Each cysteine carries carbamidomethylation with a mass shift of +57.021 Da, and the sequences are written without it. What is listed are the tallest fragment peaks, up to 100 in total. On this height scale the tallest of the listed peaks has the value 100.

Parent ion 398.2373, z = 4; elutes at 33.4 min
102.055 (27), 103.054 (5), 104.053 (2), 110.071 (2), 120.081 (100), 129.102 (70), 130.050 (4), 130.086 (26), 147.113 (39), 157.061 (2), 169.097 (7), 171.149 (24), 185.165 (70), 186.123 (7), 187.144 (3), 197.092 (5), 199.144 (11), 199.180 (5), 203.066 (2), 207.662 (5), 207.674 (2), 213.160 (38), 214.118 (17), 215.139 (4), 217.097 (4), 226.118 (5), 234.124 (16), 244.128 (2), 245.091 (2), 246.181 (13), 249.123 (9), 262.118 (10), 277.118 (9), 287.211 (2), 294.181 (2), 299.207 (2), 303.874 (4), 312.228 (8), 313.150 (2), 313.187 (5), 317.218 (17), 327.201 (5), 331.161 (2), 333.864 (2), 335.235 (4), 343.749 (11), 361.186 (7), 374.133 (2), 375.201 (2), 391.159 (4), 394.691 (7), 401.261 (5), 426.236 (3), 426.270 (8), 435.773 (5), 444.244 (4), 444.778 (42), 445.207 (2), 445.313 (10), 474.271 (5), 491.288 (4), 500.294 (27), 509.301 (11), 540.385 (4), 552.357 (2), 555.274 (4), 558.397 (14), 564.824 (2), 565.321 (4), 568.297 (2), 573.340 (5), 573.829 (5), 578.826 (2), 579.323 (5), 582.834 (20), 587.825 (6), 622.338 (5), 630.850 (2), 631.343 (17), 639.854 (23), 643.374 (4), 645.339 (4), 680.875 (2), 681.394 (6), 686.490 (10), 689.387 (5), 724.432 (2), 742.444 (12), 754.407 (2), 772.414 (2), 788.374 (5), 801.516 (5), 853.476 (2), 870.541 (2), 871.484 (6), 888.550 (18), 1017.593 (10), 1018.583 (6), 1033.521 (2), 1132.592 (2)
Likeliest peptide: LVVNFESDKLKAVK [99%]
Modified residues: none; Formula: C73H124N18O21; Backbone bonds with an ion: 12 of 13; Protein match: Protein-glutamine gamma-glutamyltransferase 2 (TGM2, P21980); Organism: Homo sapiens; Observed mass: 1588.920 Da; Order not fixed by the main ion series: L1-V2
Explained peaks:
mz,ion
102.055,imm. E
120.081,imm. F
129.102,y(1)-H2O
130.086,y(1)-NH3
147.113,y(1)
171.149,VV-CO internal
185.165,a(2)
186.123,VN-CO internal
199.144,VV internal
203.066,SD internal
213.160,b(2)
214.118,VN internal
234.124,NF-CO internal
244.128,DK internal
246.181,y(2)
249.123,FE-CO internal
262.118,NF internal
277.118,FE internal
299.207,y(3)-H2O
312.228,b(3)
313.150,SDK-H2O internal
313.187,VVN internal
317.218,y(3)
331.161,SDK internal
335.235,y(6)-NH3^2+
343.749,y(6)^2+
361.186,VNF internal
391.159,NFE internal
401.261,y(7)^2+
426.270,b(4)
435.773,y(8)-H2O^2+
444.244,SDKL internal
444.778,y(8)^2+
445.313,y(4)
500.294,y(9)-H2O^2+
509.301,y(9)^2+
558.397,y(5)
573.340,b(5)
573.829,y(10)-H2O^2+
582.834,y(10)^2+
630.850,y(11)-H2O^2+
631.343,y(11)-NH3^2+
639.854,y(11)^2+
680.875,y(12)-NH3^2+
686.490,y(6)
689.387,y(12)^2+
801.516,y(7)
870.541,y(8)-H2O
888.550,y(8)
1017.593,y(9)

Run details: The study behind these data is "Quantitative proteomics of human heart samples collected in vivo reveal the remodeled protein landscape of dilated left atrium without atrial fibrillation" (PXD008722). Derived from Homo sapiens. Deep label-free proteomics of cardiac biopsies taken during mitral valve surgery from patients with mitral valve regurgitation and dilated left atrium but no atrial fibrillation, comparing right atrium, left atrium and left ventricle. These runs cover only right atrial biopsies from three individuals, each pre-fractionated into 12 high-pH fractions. Experimental condition: material: right atrium biopsy; clinical group: mitral valve regurgitation; fraction: 5. Proteins were cut into peptides with trypsin. The peptide ions were fragmented by HCD; the mass spectrometer was Q Exactive.